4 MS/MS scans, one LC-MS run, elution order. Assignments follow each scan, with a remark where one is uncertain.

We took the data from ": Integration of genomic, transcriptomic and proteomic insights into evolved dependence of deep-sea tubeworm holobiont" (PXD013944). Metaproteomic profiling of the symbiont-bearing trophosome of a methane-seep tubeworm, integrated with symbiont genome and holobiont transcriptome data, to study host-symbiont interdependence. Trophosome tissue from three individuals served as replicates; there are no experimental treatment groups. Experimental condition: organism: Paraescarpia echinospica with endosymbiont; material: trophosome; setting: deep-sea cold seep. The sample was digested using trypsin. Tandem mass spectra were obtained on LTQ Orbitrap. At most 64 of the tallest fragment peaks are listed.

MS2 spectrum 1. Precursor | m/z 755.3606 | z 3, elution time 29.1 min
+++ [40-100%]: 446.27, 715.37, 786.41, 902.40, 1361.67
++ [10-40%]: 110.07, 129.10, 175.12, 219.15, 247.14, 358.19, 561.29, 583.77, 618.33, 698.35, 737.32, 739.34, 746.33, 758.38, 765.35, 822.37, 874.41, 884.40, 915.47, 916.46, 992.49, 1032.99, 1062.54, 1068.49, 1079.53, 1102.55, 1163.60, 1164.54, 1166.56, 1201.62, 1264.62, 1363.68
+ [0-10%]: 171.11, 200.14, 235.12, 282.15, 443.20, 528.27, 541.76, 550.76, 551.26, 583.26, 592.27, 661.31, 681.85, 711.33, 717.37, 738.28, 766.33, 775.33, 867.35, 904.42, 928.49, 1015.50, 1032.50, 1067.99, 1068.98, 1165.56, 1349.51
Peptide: KAEEYGSHPTTFEAPGDGVIR picked at isotope +3 - 0.50
Fragment ions: [(110.07, "imm H"), (175.12, "y1"), (200.14, "b2"), (541.76, "b10-H2O++"), (550.76, "b10++"), (551.26, "b10++ M+1"), (592.27, "b11-H2O++"), (739.34, "b13++"), (765.35, "b7"), (766.33, "b14-NH3++"), (874.41, "a8"), (884.40, "b8-H2O"), (902.40, "b8")]

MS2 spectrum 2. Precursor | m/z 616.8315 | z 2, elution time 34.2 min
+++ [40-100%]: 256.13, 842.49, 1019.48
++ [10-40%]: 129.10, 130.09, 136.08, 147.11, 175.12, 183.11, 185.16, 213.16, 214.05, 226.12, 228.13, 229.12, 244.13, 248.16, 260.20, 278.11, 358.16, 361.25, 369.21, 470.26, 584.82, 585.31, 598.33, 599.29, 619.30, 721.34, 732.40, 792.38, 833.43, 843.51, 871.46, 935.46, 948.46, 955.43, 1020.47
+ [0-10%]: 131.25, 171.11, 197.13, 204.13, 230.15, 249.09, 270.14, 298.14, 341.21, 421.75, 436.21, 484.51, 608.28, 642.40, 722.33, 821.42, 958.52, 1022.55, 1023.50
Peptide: VLADTLDQATGK picked at isotope +1 - 0.99
Calculated monoisotopic mass: 1230.6456 Da
Fragment ions: [(129.10, "y1-H2O"), (130.09, "y1-NH3"), (147.11, "y1"), (185.16, "a2"), (204.13, "y2"), (213.16, "b2"), (619.30, "y6"), (833.43, "y8"), (948.46, "y9"), (1019.48, "y10")]

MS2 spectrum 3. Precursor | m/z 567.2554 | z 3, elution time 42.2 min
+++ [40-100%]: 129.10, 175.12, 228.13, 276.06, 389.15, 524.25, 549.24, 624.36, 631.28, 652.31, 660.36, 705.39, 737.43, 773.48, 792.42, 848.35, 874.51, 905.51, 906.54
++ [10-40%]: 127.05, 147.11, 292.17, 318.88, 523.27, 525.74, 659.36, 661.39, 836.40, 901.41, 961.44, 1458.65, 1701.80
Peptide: C(+57.02)DILEPATM(+15.99)QGYER picked at isotope +1 - 0.90
Calculated monoisotopic mass: 1697.7389 Da
Fragment ions: [(175.12, "y1"), (276.06, "b2"), (389.15, "b3"), (524.25, "y4"), (525.74, "y9-H2O++"), (631.28, "b5"), (652.31, "y5")]

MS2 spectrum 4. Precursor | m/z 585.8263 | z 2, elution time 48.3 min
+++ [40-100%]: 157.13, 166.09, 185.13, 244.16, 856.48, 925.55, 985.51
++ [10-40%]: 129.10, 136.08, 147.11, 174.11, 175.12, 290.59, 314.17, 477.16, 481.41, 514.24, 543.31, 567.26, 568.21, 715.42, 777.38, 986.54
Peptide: ALEAELLADPK picked at isotope +1 - 0.99
Calculated monoisotopic mass: 1168.6340 Da
Fragment ions: [(129.10, "y1-H2O"), (147.11, "y1"), (157.13, "a2"), (185.13, "b2"), (244.16, "y2"), (314.17, "b3"), (514.24, "b5"), (543.31, "y5"), (856.48, "y8"), (985.51, "y9")]